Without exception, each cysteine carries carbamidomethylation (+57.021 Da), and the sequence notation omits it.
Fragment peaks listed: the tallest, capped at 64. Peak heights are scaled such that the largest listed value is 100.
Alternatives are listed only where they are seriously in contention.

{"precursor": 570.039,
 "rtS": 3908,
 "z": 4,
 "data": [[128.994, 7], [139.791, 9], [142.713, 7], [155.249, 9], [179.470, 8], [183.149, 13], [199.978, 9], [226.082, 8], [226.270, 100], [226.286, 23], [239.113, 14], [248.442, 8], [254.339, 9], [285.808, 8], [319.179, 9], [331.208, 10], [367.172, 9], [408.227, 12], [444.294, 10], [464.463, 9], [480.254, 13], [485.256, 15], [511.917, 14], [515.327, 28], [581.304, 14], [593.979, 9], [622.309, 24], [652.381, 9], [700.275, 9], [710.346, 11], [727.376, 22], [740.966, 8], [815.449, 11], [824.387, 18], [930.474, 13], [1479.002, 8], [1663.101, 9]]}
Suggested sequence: THGALTENPLANQDYHALGVR
Conf.: very strong
Other candidates: nothing close
Mods: none | Bonds covered: 13 of 20 | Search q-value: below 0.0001 | Species: Chlamydomonas reinhardtii | Order not fixed by the main ion series: T1-H2, G3-A4, P9-L10, A11-Q13, G19-R21
Annotation: 239.113: b2; 331.208: y3; 367.172: b4; 408.227: y7++; 444.294: y4; 480.254: b5; 485.256: y13+++; 515.327: y5; 581.304: b6; 622.309: y11++; 652.381: y6; 710.346: b7; 727.376: y13++; 815.449: y7; 824.387: b8; 930.474: y8

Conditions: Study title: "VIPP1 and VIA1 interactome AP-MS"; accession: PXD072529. The study's record names Synechocystis sp. PCC 6803 and Chlamydomonas reinhardtii. Recorded for this sample: extract: co-immunoprecipitation eluate, in-gel trypsin digest. The protease used was trypsin. Acquired with HCD fragmentation.